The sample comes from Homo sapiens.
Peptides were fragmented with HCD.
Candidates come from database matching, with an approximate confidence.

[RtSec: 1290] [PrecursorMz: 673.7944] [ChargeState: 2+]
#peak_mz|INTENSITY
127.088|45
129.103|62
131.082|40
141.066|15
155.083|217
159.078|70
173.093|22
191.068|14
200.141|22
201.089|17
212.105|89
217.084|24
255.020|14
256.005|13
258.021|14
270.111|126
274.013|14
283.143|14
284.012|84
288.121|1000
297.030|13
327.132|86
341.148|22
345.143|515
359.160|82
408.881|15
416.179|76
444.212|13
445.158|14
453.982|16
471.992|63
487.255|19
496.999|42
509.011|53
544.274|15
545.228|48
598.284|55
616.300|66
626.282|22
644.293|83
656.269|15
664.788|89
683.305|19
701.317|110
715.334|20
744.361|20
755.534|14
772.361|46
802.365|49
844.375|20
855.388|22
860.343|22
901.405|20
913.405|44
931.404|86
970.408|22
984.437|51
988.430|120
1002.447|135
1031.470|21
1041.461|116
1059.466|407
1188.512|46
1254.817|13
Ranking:
- ASEAKEGEEAGPGD (firm)
Elemental formula: C53H83N15O26
Precursor error: +8.1 ppm
Explained intensity: 81%
Fragment assignments:
191.068 → y2
345.143 → y4
416.179 → y5
545.228 → y6
988.430 → y10
1188.512 → y12
159.078 → b2
288.121 → b3
359.160 → b4
487.255 → b5
616.300 → b6
802.365 → b8
931.404 → b9
1002.447 → b10
1059.466 → b11
327.132 → y4-H2O
141.066 → b2-H2O
270.111 → b3-H2O
341.148 → b4-H2O
598.284 → b6-H2O
913.405 → b9-H2O
984.437 → b10-H2O
1041.461 → b11-H2O
131.082 → a2
1031.470 → a11
664.788 → precursor-H2O^2
127.088 → int(GP-CO)
155.083 → int(GP)
173.093 → int(EA-CO)
200.141 → int(AK)
201.089 → int(EA)
212.105 → int(GPG)
217.084 → int(SE)
283.143 → int(AGPG)
444.212 → int(KEGE)
445.158 → int(EGEE)